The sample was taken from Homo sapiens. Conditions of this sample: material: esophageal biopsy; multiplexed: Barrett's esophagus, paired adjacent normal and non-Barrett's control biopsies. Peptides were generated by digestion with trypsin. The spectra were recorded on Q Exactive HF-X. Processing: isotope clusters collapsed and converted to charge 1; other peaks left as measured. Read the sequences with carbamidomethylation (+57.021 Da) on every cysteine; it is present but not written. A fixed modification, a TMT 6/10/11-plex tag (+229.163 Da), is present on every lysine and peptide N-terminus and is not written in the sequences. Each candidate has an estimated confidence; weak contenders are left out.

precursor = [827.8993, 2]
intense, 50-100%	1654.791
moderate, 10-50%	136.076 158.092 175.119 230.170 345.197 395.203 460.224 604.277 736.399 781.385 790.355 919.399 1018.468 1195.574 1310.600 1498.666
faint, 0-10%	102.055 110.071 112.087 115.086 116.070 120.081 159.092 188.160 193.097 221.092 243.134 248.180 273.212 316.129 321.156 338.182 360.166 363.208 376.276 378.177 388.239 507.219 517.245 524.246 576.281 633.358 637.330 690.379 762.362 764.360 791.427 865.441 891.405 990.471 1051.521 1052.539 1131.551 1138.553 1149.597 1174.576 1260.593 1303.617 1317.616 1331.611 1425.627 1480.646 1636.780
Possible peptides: {"DDGSWEVIEGYR": "99%"}
PTMs: only the fixed ones; Molecular formula: C70[13C]4H108N17[15N]O25; Calculated mass: 1653.7838 Da; Matched intensity: 76%; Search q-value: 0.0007
Assignments:
- y_1 +R, 175.119
- y_2 +Y, 338.182
- y_3 +G, 395.203
- y_4 +E, 524.246
- y_5 +I, 637.330
- y_6 +V, 736.399
- y_7 +E, 865.441
- y_8 +W, 1051.521
- y_9 +S, 1138.553
- y_10 +G, 1195.574
- y_11 +D, 1310.600
- b_1 +D, 345.197
- b_2 +D, 460.224
- b_3 +G, 517.245
- b_4 +S, 604.277
- b_5 +W, 790.355
- b_6 +E, 919.399
- b_7 +V, 1018.468
- b_8 +I, 1131.551
- b_9 +E, 1260.593
- b_10 +G, 1317.616
- y_1-17, 158.092
- y_2-17, 321.156
- y_3-17, 378.177
- y_4-17, 507.219
- a_4, 576.281
- a_5, 762.362
- a_6, 891.405
- a_7, 990.471
- parent, 1654.791
- internal-GY-28, 193.097
- internal-GY, 221.092
- internal-IE, 243.134
- internal-WE, 316.129
- imm E, 102.055
- imm R-17, 112.087
- imm Y, 136.076
- imm W, 159.092
- whole tag, 230.170